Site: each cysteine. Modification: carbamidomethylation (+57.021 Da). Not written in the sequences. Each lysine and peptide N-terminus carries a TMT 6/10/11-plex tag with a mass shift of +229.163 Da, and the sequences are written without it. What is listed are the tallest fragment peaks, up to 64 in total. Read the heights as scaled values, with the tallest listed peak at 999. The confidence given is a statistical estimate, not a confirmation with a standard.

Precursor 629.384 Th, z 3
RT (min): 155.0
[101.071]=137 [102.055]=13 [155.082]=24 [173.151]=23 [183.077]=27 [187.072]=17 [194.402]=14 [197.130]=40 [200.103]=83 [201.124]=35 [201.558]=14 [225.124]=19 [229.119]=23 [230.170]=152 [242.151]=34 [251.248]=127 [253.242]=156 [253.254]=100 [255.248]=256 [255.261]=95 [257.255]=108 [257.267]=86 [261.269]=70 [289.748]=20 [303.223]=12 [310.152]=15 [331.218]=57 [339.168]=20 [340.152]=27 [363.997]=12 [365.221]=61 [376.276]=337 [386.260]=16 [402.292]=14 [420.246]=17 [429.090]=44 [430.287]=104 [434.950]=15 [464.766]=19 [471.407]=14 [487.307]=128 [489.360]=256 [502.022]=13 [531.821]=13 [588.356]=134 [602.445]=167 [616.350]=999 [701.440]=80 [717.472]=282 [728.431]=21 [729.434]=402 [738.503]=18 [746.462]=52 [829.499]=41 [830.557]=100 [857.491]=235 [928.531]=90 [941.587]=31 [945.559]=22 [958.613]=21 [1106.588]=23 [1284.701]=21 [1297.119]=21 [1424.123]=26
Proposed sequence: TVGELQAQLDLLK
Conf.: confident, 99%
Modified residues: only the fixed ones; Formula: C79[13C]8H150N18[15N]2O25; Monoisotopic mass: 1885.1290 Da; Matched intensity: 71%; Precursor neutral mass: 1885.130 Da; Residues whose order the peaks leave open: none
Explained peaks:
- immonium Q, 101.071
- immonium E, 102.055
- int(GE), 187.072
- int(QA), 200.103
- int(LD-CO), 201.124
- int(LD), 229.119
- tag ion, 230.170
- int(LQ), 242.151
- a1, 303.223
- b1, 331.218
- y1, 376.276
- a2, 402.292
- b2, 430.287
- b3, 487.307
- y2, 489.360
- a4, 588.356
- y3, 602.445
- b4, 616.350
- a5, 701.440
- y4, 717.472
- b5, 729.434
- a6, 829.499
- y5, 830.557
- b6, 857.491
- b7, 928.531
- y6-NH3, 941.587
- y6, 958.613
- b10, 1284.701

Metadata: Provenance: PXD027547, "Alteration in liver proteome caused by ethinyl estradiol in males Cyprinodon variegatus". The sample analysed here came from Cyprinodon variegatus. Experimental condition: run type: fraction series; material: liver; sex: male; TMT mix: 5 ethinyl estradiol 100 ng/L pools and 5 solvent control (DMSO) pools; time: 7 days exposure. Digestion was done with trypsin. Acquired on LTQ Orbitrap Elite.